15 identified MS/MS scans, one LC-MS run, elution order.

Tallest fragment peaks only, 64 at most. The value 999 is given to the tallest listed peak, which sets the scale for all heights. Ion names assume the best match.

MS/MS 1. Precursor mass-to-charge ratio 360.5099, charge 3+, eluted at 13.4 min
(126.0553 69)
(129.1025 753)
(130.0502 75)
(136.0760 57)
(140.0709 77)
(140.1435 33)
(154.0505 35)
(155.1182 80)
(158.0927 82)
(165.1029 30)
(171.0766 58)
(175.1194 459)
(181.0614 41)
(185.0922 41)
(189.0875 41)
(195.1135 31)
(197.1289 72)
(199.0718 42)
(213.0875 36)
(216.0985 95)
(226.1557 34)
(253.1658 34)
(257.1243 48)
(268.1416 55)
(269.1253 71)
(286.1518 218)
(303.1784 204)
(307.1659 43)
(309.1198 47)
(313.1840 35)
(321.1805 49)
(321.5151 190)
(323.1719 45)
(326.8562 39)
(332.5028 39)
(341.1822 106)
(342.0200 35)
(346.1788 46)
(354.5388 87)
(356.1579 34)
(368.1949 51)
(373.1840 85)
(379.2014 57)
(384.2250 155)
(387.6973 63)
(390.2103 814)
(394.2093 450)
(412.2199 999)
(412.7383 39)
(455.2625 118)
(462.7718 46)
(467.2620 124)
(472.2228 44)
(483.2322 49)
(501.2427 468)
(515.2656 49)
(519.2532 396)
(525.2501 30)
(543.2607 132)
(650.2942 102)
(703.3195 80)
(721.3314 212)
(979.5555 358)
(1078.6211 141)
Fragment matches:
175.1194  y1 +R
303.1784  y2 +Q
390.2103  y3 +S
519.2532  y4 +E
650.2942  y5 +M
721.3314  y6 +A
158.0927  y1-NH3
286.1518  y2-NH3
373.1840  y3-NH3
501.2427  y4-H2O
703.3195  y6-H2O
213.0875  b2-H2O
341.1822  b3-H2O
412.2199  b4-H2O
543.2607  b5-H2O
216.0985  int. SQ
Proposed peptides:
- ETKAMESQR, very strong, 99%
Calculated monoisotopic mass: 1078.5077 Da

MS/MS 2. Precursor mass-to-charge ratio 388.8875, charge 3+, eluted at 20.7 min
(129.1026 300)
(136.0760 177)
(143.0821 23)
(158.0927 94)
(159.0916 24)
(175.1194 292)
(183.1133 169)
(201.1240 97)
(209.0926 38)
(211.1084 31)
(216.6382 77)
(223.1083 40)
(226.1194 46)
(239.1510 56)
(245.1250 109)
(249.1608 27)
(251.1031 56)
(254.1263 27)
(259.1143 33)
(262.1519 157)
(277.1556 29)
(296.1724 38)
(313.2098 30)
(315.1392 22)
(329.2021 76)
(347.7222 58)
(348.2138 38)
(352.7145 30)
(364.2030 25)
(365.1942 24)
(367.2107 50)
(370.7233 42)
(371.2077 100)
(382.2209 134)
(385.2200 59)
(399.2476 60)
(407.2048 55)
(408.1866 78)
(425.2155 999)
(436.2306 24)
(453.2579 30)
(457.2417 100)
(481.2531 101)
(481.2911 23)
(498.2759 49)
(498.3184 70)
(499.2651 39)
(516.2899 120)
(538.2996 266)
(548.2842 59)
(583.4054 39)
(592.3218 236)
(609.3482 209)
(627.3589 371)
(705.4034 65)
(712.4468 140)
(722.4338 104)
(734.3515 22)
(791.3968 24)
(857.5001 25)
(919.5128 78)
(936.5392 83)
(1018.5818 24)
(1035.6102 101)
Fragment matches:
175.1194  y1 +R
262.1519  y2 +S
425.2155  y3 +Y
538.2996  y4 +I
936.5392  y7 +RNK
1035.6102  y8 +V
385.2200  b3 +EVR
499.2651  b4 +N
627.3589  b5 +K
370.7233  b6 2+ +I
158.0927  y1-NH3
245.1250  y2-NH3
407.2048  y3-H2O
408.1866  y3-NH3
919.5128  y7-NH3
1018.5818  y8-NH3
211.1084  b2-H2O
367.2107  b3-H2O
481.2531  b4-H2O
609.3482  b5-H2O
722.4338  b6-H2O
201.1240  a2
223.1083  int. YS-CO
249.1608  int. IY-CO
251.1031  int. YS
277.1556  int. IY
399.2476  int. RNK
498.3184  int. VRNK
136.0760  imm Y
Proposed peptides:
- EVRNKIYSR, very strong, 99%
Calculated monoisotopic mass: 1163.6411 Da
From protein: Neurobeachin-like protein 1 (NBEAL1, Q6ZS30)

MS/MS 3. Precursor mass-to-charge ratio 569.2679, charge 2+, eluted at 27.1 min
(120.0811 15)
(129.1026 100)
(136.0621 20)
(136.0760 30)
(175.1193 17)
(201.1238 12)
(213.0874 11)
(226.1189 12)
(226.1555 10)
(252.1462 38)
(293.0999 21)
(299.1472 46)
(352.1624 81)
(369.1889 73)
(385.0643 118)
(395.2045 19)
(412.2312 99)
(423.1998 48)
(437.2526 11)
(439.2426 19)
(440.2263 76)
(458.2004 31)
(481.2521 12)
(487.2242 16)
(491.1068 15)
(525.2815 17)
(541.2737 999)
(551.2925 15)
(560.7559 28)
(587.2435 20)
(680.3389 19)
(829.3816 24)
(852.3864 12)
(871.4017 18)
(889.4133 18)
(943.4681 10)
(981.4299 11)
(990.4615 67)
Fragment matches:
551.2925  y4
680.3389  y5 +E
852.3864  y7 +GD
981.4299  y8 +E
458.2004  b4
587.2435  b5 +E
871.4017  b7 +QR
560.7559  precursor-NH3 2+
120.0811  imm F
Proposed peptides:
- REGDEQRTF, strong, 90%
Calculated monoisotopic mass: 1136.5210 Da
From protein: Glycine--tRNA ligase (GARS1, P41250)

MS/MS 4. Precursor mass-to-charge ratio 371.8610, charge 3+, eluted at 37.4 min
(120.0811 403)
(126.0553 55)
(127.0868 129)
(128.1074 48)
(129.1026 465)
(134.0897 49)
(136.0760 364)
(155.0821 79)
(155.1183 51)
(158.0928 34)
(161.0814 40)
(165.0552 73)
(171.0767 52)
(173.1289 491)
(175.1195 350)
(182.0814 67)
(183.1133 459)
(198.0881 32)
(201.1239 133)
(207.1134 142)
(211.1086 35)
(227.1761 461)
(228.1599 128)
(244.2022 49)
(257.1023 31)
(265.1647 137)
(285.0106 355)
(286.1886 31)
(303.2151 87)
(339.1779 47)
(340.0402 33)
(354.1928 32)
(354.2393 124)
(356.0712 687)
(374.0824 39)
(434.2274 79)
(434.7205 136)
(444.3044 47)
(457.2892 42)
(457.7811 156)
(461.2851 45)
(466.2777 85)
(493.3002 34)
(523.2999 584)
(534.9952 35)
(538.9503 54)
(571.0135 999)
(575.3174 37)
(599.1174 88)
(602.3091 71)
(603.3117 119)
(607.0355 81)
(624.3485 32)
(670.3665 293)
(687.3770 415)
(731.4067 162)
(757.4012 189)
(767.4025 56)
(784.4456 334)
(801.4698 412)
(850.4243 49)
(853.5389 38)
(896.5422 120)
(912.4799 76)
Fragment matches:
175.1195  y1 +R
303.2151  y2 +K
466.2777  y3 +Y
523.2999  y4 +G
670.3665  y5 +F
757.4012  y6 +S
158.0928  y1-NH3
286.1886  y2-NH3
434.2274  y7-H2O 2+
434.7205  y7-NH3 2+
211.1086  b2-H2O
201.1239  a2
120.0811  imm F
136.0760  imm Y
Proposed peptides:
- EVQSFGYKR, very strong, 99%
Calculated monoisotopic mass: 1112.5615 Da
From protein: Collectin-12 (COLEC12, Q5KU26)

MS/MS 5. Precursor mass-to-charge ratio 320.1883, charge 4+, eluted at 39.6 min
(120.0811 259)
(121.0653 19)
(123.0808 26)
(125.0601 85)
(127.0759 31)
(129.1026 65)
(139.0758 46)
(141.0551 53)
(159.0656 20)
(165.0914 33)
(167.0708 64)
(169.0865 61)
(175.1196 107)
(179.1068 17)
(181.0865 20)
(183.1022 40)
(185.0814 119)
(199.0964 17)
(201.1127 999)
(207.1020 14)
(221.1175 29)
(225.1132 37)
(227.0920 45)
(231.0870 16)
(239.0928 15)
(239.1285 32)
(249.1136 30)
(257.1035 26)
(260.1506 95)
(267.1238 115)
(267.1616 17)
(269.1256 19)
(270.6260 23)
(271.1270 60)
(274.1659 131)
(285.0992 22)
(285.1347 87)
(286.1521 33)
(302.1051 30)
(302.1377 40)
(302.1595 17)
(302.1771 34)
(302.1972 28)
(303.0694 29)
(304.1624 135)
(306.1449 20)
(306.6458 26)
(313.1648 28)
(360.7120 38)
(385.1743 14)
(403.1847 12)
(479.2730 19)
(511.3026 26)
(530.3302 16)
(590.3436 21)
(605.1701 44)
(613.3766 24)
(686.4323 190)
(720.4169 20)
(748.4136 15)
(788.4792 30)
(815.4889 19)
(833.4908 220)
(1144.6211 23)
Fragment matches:
175.1196  y1 +R
304.1624  y2 +E
530.3302  y4 +LL
590.3436  b5
748.4136  b7 +SA
286.1521  y2-H2O
720.4169  a7
120.0811  imm F
Proposed peptides:
- FTRGKSALLER, strong, 90%
Calculated monoisotopic mass: 1276.7252 Da
From protein: Trafficking protein particle complex subunit 5 (TRAPPC5, Q8IUR0)

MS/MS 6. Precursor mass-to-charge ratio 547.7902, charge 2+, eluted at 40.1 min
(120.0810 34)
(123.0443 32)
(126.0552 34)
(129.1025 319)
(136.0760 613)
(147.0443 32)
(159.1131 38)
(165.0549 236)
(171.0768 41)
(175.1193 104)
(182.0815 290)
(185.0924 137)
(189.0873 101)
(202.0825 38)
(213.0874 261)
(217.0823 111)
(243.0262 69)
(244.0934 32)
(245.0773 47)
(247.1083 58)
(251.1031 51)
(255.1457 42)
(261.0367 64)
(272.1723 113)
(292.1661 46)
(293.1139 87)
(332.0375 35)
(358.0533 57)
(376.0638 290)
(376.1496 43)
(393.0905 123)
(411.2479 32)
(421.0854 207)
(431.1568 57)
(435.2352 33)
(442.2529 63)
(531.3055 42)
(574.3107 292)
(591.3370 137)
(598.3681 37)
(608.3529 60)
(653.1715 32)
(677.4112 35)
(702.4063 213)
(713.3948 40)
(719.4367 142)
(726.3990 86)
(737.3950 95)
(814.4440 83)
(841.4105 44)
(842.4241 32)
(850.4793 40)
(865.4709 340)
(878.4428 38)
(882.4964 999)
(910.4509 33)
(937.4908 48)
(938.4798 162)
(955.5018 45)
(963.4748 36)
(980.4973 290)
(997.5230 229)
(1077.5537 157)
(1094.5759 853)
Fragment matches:
175.1193  y1 +R
272.1723  y2 +P
591.3370  y4 +YR
719.4367  y5 +K
882.4964  y6 +Y
997.5230  y7 +D
213.0874  b2 +PD
376.1496  b3 +Y
255.1457  y2-NH3
411.2479  y3-NH3
574.3107  y4-NH3
702.4063  y5-NH3
865.4709  y6-NH3
980.4973  y7-NH3
185.0924  a2
1094.5759  precursor
292.1661  int. YK
136.0760  imm Y
Proposed peptides:
- PDYKYRPR, very strong, 99%
Calculated monoisotopic mass: 1093.5669 Da

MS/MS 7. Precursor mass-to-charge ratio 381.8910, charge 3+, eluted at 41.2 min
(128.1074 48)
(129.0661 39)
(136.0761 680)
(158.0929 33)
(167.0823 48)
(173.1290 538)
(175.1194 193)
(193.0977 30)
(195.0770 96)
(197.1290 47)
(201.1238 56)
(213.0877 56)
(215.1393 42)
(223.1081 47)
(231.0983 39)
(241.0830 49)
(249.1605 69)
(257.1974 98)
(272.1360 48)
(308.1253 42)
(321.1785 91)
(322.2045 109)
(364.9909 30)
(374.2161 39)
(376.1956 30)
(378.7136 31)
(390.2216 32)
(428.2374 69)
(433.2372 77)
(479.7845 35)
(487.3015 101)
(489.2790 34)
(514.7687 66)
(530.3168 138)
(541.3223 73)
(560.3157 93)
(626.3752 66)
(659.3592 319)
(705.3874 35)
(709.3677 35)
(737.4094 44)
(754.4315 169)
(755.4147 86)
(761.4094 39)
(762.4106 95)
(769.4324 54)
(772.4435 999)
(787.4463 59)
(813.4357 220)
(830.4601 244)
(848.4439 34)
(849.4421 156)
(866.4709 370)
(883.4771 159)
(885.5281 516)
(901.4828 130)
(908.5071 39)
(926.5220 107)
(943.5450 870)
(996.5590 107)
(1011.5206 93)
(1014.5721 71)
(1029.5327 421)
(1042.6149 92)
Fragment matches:
175.1194  y1 +R
376.1956  y3 +SN
489.2790  y4 +L
560.3157  y5 +A
830.4601  y8 +GGR
943.5450  y9 +L
1042.6149  y10 +V
201.1238  b2 +TV
158.0929  y1-NH3
272.1360  y2-NH3
378.7136  y7-NH3 2+
813.4357  y8-NH3
926.5220  y9-NH3
173.1290  a2
Proposed peptides:
- TVLGGRALSNR, very strong, 99%
Calculated monoisotopic mass: 1142.6520 Da
From protein: G0/G1 switch protein 2 (G0S2, P27469)

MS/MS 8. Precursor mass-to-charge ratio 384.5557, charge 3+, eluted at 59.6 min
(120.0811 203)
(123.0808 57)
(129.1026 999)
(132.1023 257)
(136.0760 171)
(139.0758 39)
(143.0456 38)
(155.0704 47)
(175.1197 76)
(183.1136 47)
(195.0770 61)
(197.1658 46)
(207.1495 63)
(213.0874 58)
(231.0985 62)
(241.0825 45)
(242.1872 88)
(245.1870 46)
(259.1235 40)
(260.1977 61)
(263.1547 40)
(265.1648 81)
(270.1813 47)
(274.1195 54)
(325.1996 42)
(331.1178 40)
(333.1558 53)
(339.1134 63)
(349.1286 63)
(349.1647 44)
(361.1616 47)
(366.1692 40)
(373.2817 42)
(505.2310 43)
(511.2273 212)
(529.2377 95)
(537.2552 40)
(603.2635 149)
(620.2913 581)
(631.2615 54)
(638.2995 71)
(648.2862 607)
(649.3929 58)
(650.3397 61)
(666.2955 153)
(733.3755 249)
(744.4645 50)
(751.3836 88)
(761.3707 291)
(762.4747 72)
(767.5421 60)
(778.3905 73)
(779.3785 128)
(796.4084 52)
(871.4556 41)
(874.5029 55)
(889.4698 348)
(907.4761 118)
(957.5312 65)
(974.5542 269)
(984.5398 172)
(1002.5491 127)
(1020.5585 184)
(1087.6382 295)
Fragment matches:
132.1023  y1 +L
245.1870  y2 +L
373.2817  y3 +K
529.2377  b4
666.2955  b5 +H
779.3785  b6 +L
907.4761  b7 +K
1020.5585  b8 +L
241.0825  b2-H2O
511.2273  b4-H2O
648.2862  b5-H2O
761.3707  b6-H2O
889.4698  b7-H2O
1002.5491  b8-H2O
231.0985  a2
638.2995  a5
751.3836  a6
537.2552  int. ENRH
Proposed peptides:
- EENRHLKLL, very strong, 99%
Calculated monoisotopic mass: 1150.6459 Da
From protein: Dystonin (DST, Q03001)

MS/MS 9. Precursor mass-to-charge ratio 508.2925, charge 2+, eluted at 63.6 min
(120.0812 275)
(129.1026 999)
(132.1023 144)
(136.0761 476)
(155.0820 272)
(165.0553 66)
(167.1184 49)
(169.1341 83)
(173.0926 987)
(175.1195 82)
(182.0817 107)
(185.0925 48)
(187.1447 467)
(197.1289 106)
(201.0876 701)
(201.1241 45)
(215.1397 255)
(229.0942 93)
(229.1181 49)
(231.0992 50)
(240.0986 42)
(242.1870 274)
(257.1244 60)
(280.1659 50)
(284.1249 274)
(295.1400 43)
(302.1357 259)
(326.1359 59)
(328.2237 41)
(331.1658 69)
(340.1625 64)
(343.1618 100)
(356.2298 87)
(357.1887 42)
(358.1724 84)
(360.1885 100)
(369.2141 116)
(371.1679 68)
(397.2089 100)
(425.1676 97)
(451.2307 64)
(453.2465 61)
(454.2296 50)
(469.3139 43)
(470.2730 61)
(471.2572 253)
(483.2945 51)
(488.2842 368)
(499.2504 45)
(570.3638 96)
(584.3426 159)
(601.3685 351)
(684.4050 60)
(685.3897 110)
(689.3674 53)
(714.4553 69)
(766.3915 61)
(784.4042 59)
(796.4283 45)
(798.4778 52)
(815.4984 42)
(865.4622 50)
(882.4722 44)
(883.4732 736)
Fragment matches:
132.1023  y1 +I
360.1885  y3 +NN
488.2842  y4 +K
601.3685  y5 +L
714.4553  y6 +I
815.4984  y7 +T
201.0876  b2 +AE
302.1357  b3 +T
229.1181  y2-NH3
343.1618  y3-NH3
470.2730  y4-H2O
471.2572  y4-NH3
584.3426  y5-NH3
798.4778  y7-NH3
284.1249  b3-H2O
397.2089  b4-H2O
173.0926  a2
328.2237  int. TIL
356.2298  int. LKN
357.1887  int. KNN
469.3139  int. ILKN
Proposed peptides:
- AETILKNNI, very strong, 99%
Calculated monoisotopic mass: 1014.5710 Da
From protein: Double-stranded RNA-binding protein Staufen homolog 1 (STAU1, O95793)

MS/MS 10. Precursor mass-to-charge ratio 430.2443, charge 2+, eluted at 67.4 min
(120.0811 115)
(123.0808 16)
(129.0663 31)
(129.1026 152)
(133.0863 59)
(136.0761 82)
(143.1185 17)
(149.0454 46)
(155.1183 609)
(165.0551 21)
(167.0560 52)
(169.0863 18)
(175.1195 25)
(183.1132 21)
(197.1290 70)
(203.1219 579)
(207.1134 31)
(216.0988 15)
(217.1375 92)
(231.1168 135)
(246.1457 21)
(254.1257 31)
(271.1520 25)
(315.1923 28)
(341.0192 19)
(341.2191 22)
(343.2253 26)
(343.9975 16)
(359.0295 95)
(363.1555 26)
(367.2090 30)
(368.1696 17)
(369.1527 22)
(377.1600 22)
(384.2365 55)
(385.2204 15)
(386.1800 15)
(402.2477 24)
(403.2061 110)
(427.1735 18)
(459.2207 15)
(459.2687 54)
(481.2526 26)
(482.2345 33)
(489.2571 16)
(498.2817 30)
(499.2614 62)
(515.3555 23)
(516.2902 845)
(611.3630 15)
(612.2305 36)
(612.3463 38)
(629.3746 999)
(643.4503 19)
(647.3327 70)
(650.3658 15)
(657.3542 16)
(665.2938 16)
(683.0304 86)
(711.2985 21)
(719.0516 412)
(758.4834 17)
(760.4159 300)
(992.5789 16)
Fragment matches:
246.1457  y2 +NI
402.2477  y3 +R
459.2687  y4 +G
516.2902  y5 +G
629.3746  y6 +L
315.1923  y6 2+
760.4159  y7 +M
231.1168  b2 +VM
384.2365  y3-H2O
385.2204  y3-NH3
499.2614  y5-NH3
612.3463  y6-NH3
203.1219  a2
271.1520  int. RN
Proposed peptides:
- VMLGGRNI, very strong, 99%
Calculated monoisotopic mass: 858.4746 Da
From protein: Poly(U)-binding-splicing factor PUF60 (PUF60, Q9UHX1)

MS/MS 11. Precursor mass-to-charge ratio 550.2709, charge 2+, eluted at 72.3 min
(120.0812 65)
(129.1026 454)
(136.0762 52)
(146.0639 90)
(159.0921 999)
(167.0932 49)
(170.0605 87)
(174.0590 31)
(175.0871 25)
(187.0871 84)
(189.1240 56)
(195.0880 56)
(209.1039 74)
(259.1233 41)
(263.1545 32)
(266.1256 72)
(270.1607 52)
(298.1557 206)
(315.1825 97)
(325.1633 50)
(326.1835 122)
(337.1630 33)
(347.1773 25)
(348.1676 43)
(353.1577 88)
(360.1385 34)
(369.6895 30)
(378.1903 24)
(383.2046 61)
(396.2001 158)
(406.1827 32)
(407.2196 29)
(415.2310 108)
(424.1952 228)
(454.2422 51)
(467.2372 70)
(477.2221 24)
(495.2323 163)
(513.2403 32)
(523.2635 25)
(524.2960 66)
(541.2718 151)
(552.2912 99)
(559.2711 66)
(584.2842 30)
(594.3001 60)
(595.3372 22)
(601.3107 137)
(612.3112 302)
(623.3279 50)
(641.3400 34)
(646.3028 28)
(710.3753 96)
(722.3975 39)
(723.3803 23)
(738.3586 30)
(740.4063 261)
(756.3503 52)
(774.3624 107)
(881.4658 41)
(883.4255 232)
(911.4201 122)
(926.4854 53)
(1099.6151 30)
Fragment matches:
189.1240  y2 +AV
326.1835  y3 +H
383.2046  y4 +G
454.2422  y5 +A
541.2718  y6 +S
612.3112  y7 +A
740.4063  y8 +K
926.4854  y9 +W
174.0590  b1 +[+42.0106]-M
360.1385  b2 +W
559.2711  b4 +KA
646.3028  b5 +S
774.3624  b7 +AG
911.4201  b8 +H
523.2635  y6-H2O
594.3001  y7-H2O
722.3975  y8-H2O
723.3803  y8-NH3
756.3503  b7-H2O
146.0639  a1
883.4255  a8
167.0932  int. GH-CO
195.0880  int. GH
209.1039  int. HA
266.1256  int. AGH
315.1825  int. WK
337.1630  int. AGHA
353.1577  int. SAGH
159.0921  imm W
Proposed peptides:
- [+42.0106]-MWKASAGHAV, very strong, 99%
Calculated monoisotopic mass: 1098.5280 Da
From protein: Src substrate cortactin (CTTN, Q14247)

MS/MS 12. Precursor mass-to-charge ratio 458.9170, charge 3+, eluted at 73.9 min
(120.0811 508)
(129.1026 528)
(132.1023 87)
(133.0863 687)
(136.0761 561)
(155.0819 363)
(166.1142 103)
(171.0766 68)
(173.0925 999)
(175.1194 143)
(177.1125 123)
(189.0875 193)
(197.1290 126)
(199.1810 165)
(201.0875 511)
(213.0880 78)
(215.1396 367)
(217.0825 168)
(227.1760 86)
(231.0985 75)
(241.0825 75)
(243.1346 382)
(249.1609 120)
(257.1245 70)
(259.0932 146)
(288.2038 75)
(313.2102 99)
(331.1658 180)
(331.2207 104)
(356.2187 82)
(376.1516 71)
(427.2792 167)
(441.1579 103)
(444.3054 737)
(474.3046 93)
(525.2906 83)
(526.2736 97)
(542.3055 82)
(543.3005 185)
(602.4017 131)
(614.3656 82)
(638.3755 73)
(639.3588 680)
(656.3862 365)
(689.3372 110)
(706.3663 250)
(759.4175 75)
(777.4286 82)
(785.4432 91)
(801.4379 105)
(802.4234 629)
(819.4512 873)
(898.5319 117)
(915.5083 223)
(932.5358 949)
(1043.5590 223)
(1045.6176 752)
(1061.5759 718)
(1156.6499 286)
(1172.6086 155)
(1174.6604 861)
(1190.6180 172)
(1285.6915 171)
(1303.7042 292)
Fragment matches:
132.1023  y1 +L
288.2038  y2 +R
444.3054  y3 +R
656.3862  y5 +PD
819.4512  y6 +Y
932.5358  y7 +I
1045.6176  y8 +L
1174.6604  y9 +E
1303.7042  y10 +E
201.0875  b2 +AE
427.2792  y3-NH3
542.3055  y4-NH3
638.3755  y5-H2O
639.3588  y5-NH3
801.4379  y6-H2O
802.4234  y6-NH3
915.5083  y7-NH3
1156.6499  y9-H2O
1285.6915  y10-H2O
173.0925  a2
199.1810  int. LI-CO
213.0880  int. PD
215.1396  int. EL-CO
227.1760  int. LI
231.0985  int. EE-CO
241.0825  int. EE-H2O
243.1346  int. EL
259.0932  int. EE
313.2102  int. RR
356.2187  int. ELI
376.1516  int. YPD
525.2906  int. PDRR
136.0761  imm Y
Proposed peptides:
- AEELIYPDRRL, very strong, 99%
Calculated monoisotopic mass: 1373.7303 Da
From protein: Procollagen-lysine,2-oxoglutarate 5-dioxygenase 1 (PLOD1, Q02809)

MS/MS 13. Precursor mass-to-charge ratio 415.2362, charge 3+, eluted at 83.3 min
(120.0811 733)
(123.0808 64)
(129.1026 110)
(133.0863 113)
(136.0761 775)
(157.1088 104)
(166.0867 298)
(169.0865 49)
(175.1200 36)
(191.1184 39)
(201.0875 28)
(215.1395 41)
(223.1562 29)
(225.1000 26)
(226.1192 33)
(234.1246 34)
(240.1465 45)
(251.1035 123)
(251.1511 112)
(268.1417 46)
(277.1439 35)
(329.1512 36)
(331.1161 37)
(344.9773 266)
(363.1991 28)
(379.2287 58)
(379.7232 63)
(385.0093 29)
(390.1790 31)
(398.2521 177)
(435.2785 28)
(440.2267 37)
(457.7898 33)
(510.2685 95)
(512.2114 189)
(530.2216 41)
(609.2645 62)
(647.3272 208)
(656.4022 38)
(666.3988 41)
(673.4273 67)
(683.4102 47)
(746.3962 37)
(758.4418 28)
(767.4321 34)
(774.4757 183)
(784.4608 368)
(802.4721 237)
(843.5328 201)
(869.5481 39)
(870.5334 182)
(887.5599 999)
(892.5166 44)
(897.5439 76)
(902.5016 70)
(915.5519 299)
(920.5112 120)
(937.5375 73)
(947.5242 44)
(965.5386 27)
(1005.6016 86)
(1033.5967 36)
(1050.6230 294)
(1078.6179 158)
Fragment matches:
166.0867  y1 +F
329.1512  y2 +Y
157.1088  b2 2+ +RR
802.4721  b6
915.5519  b7 +I
1078.6179  b8 +Y
683.4102  b5-H2O
784.4608  b6-H2O
897.5439  b7-H2O
774.4757  a6
887.5599  a7
1050.6230  a8
120.0811  imm F
136.0761  imm Y
Proposed peptides:
- RRPKYTIYF, very strong, 99%
Calculated monoisotopic mass: 1242.6873 Da
From protein: Vacuolar protein sorting-associated protein 45 (VPS45, Q9NRW7)

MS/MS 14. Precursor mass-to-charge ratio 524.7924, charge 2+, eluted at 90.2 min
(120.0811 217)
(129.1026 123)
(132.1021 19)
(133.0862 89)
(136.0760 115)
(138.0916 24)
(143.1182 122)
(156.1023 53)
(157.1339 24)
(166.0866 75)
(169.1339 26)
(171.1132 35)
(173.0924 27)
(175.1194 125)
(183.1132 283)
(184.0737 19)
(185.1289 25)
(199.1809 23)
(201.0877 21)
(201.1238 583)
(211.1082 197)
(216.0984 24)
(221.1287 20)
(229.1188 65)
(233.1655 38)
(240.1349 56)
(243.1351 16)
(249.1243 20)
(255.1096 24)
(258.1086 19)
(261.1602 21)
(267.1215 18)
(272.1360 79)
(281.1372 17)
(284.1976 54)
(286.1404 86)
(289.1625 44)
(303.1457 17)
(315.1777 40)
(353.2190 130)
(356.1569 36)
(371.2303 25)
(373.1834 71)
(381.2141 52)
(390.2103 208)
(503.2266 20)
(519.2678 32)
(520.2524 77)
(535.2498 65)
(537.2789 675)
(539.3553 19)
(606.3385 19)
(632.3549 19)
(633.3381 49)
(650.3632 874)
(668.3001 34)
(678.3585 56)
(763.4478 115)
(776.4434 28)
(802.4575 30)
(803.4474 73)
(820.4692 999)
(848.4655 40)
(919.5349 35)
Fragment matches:
175.1194  y1 +R
289.1625  y2 +N
390.2103  y3 +T
537.2789  y4 +F
650.3632  y5 +L
763.4478  y6 +L
820.4692  y7 +G
919.5349  y8 +V
229.1188  b2 +EV
286.1404  b3 +G
272.1360  y2-NH3
373.1834  y3-NH3
519.2678  y4-H2O
520.2524  y4-NH3
632.3549  y5-H2O
633.3381  y5-NH3
802.4575  y7-H2O
803.4474  y7-NH3
211.1082  b2-H2O
381.2141  b4-H2O
201.1238  a2
143.1182  int. GL-CO
171.1132  int. GL
216.0984  int. TN
221.1287  int. FT-CO
233.1655  int. LF-CO
249.1243  int. FT
261.1602  int. LF
284.1976  int. GLL
120.0811  imm F
Proposed peptides:
- EVGLLFTNR, very strong, 99%
Calculated monoisotopic mass: 1047.5713 Da
From protein: mRNA turnover protein 4 homolog (MRTO4, Q9UKD2)

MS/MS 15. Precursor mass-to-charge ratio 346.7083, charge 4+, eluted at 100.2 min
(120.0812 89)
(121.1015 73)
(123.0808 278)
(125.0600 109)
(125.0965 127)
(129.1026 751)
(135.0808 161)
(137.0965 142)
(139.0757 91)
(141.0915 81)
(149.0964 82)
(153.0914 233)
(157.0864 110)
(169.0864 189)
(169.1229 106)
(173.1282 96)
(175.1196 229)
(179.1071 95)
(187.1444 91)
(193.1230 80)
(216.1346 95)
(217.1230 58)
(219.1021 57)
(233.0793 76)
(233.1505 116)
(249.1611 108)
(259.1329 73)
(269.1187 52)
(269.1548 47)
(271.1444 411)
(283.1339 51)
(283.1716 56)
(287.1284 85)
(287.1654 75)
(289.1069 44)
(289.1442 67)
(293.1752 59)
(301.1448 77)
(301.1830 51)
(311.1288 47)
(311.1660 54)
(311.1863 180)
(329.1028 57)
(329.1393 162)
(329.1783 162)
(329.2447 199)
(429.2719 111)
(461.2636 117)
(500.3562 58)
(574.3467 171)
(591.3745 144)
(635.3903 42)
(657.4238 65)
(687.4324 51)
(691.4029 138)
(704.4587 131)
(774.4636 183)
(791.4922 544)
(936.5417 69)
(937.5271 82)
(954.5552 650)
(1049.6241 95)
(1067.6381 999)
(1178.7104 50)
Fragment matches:
175.1196  y1 +R
591.3745  y4 +LFR
704.4587  y5 +L
791.4922  y6 +S
954.5552  y7 +Y
1067.6381  y8 +L
461.2636  y3-NH3
574.3467  y4-NH3
687.4324  y5-NH3
774.4636  y6-NH3
936.5417  y7-H2O
937.5271  y7-NH3
1049.6241  y8-H2O
1178.7104  y9-NH3
120.0812  imm F
Proposed peptides:
- TSKLYSLLFRR, very strong, 99%
Calculated monoisotopic mass: 1382.8034 Da
From protein: Cytochrome b-c1 complex subunit 9 (UQCR10, Q9UDW1)

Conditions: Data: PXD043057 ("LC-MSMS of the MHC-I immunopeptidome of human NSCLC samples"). Species of origin: Homo sapiens. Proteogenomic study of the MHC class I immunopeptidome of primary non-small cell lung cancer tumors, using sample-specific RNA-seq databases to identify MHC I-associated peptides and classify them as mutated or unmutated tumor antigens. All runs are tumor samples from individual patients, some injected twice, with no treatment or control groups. Experimental condition: material: lung tumor tissue; clinical group: non-small cell lung carcinoma; extract: MHC class I immunoprecipitation (W6/32), eluted peptides. Enzyme field: none; sample not digested. Data acquired on orbitrap.